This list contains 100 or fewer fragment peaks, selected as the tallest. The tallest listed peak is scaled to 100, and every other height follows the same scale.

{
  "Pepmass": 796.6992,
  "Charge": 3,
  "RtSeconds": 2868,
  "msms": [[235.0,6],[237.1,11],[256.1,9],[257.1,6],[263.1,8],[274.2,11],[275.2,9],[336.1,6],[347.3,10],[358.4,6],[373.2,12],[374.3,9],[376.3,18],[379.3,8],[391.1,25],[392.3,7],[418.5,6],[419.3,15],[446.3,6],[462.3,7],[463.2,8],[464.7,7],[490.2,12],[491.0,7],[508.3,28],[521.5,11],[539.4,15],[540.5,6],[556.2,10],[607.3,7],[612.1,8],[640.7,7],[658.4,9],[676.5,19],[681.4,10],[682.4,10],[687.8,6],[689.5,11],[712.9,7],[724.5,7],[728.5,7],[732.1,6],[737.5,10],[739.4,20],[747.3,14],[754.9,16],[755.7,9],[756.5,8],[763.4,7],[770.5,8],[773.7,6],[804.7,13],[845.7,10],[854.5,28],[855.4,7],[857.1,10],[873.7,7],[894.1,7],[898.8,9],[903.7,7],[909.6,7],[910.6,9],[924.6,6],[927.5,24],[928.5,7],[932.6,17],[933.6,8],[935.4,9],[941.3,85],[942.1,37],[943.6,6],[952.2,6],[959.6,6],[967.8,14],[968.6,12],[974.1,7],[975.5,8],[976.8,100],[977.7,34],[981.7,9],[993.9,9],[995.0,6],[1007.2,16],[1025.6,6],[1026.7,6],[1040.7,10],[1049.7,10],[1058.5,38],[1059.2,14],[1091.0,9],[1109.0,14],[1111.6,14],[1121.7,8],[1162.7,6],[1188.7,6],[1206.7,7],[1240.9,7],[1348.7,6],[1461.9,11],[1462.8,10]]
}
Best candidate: GDTYAC(pam)VVMHEALHNHYTQK
Probability correct: 90%
Next best: none close
Modifications: propionamide on C6 | Formula: C103H154N30O32S2 | Calculated mass: 2387.0787 Da | Precursor error: -1.2 ppm | Bond coverage: 16 of 19 | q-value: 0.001 | Observed mass: 2387.076 Da
Identified fragments: 976.8 y16²⁺, 941.3 y15²⁺, 1058.5 y17²⁺, 508.3 b5, 927.5 y7, 739.4 y18³⁺, 676.5 y5, 376.3 y3, 1007.2 b17²⁺, 754.9 y12²⁺, 539.4 y4, 419.3 b4-H2O, 1111.6 y9, 1109.0 y18²⁺, 804.7 y13²⁺, 490.2 b5-H2O, 274.2 b3, 1461.9 b13, 689.5 y11²⁺, 1462.8 b13 isotope, 682.4 b6, 857.1 b15²⁺, 1040.7 y8, 275.2 y2, 658.4 y5-H2O, 256.1 b3-H2O, 1121.7 b19²⁺, 763.4 b7-H2O, 909.6 y7-H2O, 928.5 y7 isotope, 540.5 y4 isotope, 1348.7 b12

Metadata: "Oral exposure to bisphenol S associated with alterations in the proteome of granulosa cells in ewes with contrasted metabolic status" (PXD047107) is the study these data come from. Taxonomy: Ovis aries. Recorded for this sample: strain: Ile-de-France; material: granulosa cells from preovulatory follicles; fraction: gel band 2. Digestion enzyme: trypsin. Instrument = LTQ Orbitrap Velos. Expect fragment mass errors of up to 0.5 m/z.